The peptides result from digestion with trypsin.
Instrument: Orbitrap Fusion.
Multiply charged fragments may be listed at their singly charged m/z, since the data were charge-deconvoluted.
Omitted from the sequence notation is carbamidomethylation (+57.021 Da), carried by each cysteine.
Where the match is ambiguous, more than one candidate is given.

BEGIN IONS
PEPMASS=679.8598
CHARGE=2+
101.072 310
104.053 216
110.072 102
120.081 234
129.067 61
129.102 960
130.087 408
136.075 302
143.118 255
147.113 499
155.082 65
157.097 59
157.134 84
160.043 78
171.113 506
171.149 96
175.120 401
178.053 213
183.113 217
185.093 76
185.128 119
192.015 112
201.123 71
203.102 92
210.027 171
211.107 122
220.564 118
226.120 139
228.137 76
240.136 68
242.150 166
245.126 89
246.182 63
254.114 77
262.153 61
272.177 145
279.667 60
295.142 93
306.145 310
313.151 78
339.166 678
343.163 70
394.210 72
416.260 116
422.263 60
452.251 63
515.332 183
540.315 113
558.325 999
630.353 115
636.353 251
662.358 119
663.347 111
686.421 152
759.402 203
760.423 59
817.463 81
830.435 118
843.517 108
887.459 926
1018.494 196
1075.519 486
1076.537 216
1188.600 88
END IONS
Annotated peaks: 175.120 = y1 +R, 416.260 = y4 +GAL, 515.332 = y5 +V, 630.353 = y6 +D, 759.402 = y7 +E, 830.435 = y8 +A, 887.459 = y9 +G, 1018.494 = y10 +M, 1075.519 = y11 +G, 1188.600 = y12 +L, 171.113 = b2 +VA, 143.118 = a2, 242.150 = ALG internal, 343.163 = DVGA internal, 104.053 = immonium M
Hits:
1. VALGMGAEDVGALR (confidence 99%)
Mods: none; Error: +2.0 ppm; Bond coverage: 10 of 13; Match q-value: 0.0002